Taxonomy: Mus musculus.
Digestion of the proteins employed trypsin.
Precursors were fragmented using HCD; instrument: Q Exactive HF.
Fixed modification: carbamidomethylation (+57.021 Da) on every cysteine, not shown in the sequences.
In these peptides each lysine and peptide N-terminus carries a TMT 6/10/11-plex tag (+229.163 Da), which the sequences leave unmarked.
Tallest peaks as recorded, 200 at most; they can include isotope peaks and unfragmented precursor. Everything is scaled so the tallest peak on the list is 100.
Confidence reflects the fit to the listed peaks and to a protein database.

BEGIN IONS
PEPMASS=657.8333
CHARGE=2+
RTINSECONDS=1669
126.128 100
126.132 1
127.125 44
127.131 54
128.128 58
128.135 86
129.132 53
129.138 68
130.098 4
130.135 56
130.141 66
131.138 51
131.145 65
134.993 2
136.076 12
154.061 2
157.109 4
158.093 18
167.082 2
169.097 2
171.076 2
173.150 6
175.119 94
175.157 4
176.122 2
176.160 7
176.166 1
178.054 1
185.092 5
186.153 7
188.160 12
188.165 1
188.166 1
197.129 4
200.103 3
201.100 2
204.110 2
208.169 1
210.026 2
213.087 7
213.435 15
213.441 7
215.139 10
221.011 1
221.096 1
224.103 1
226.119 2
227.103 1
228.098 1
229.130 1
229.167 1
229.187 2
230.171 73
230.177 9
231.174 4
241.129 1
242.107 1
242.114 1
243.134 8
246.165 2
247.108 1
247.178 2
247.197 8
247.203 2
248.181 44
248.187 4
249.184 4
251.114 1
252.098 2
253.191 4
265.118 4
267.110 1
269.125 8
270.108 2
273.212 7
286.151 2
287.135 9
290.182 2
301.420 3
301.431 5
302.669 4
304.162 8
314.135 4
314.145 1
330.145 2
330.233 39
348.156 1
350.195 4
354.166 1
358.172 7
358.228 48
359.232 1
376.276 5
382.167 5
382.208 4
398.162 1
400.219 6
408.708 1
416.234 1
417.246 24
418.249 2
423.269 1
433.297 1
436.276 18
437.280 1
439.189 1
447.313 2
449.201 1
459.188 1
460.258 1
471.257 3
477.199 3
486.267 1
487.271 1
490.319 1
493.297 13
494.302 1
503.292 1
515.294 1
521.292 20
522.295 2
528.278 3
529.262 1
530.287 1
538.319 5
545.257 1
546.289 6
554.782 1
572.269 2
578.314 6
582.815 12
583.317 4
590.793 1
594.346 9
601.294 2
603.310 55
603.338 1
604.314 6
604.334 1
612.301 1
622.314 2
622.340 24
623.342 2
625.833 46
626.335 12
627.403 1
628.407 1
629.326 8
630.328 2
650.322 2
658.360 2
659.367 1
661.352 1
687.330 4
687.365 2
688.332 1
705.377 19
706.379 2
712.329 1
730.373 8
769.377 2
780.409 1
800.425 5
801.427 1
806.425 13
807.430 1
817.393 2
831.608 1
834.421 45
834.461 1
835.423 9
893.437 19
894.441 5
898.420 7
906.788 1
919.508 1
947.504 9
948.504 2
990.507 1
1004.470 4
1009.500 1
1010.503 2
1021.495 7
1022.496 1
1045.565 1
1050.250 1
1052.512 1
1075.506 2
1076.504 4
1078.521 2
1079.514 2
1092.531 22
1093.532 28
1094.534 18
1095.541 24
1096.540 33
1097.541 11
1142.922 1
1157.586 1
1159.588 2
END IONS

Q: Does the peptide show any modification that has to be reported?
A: Yes, report oxidation on M4.

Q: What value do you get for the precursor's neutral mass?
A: Evaluating 2 × (m/z − 1.00728) gives 1313.652 Da.

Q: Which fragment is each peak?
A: y_1 175.119; y_2 304.162; y_3 417.246; y_4 546.289; b_1 358.228; b_2 521.292; b_3 622.340; b_4 769.377; b_5 898.420; y_1-H2O 157.109; y_1-NH3 158.093; y_2-H2O 286.151; y_2-NH3 287.135; y_3-NH3 400.219; y_4-H2O 528.278; y_4-NH3 529.262; y_5-CH4SO 629.326; y_6-CH4SO 730.373; y_7-CH4SO 893.437; b_4-CH4SO 705.377; b_5-CH4SO 834.421; b_6-CH4SO 947.504; a_1 330.233; a_2 493.297; a_3 594.346; precursor-CH4SO++ 625.833; imm. Y 136.076; whole tag 230.171; reporter 126.128; reporter 126.132; reporter 127.125; reporter 127.131; reporter 128.128; reporter 128.135; reporter 129.132; reporter 129.138; reporter 130.135; reporter 130.141; reporter 131.138; reporter 131.145; y_1 M+1 176.122; whole tag M+1 231.174; b_1 M+1 359.232; y_3 M+1 418.249; a_2 M+1 494.302; b_2 M+1 522.295; b_3 M+1 623.342; precursor-CH4SO++ M+1 626.335; y_5-CH4SO M+1 630.328; b_4-CH4SO M+1 706.379; b_5-CH4SO M+1 835.423; y_7-CH4SO M+1 894.441; b_6-CH4SO M+1 948.504

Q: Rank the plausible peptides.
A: QYTM(+15.99)ELER - very strong, 99%